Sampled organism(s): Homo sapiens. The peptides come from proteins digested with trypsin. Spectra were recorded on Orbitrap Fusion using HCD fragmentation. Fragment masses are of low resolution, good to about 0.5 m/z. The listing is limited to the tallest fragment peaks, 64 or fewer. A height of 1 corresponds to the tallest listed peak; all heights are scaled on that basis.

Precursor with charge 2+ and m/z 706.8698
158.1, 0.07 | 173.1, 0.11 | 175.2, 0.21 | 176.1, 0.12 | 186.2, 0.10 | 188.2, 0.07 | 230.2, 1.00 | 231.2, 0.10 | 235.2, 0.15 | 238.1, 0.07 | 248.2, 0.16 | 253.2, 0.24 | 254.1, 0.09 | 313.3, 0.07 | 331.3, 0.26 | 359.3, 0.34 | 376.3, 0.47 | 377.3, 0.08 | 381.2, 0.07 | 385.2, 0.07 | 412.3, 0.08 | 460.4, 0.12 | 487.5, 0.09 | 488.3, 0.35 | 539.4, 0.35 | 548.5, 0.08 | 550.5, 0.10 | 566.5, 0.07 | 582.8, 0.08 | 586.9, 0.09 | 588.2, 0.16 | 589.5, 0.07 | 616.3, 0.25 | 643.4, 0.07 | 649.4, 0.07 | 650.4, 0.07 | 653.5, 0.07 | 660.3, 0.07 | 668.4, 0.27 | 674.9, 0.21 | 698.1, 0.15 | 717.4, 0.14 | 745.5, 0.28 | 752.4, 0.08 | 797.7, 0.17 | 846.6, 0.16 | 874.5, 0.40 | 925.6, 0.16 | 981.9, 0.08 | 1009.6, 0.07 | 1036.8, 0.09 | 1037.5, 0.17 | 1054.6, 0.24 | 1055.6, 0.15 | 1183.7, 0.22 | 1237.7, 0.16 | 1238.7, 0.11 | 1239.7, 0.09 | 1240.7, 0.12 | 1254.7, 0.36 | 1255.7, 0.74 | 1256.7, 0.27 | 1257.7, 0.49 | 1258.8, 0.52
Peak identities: 376.3 y1 +K[+229.1629]; 539.4 y2 +Y; 668.4 y3 +E; 925.6 y5 +QE; 1054.6 y6 +E; 359.3 b1 +[+229.1629]-E; 488.3 b2 +E; 616.3 b3 +Q; 745.5 b4 +E; 874.5 b5 +E; 1037.5 b6 +Y; 650.4 y3-H2O; 331.3 a1; 460.4 a2; 588.2 a3; 1009.6 a6; 698.1 p-H2O^2+; 377.3 y1 13C; 1055.6 y6 13C
Interpretation: [+229.1629]-EEQEEYK[+229.1629], 0.99
Monoisotopic mass: 1411.7237 Da | Precursor error: +1.0 ppm | Backbone bonds with an ion: 6 of 6 | Observed mass: 1411.725 Da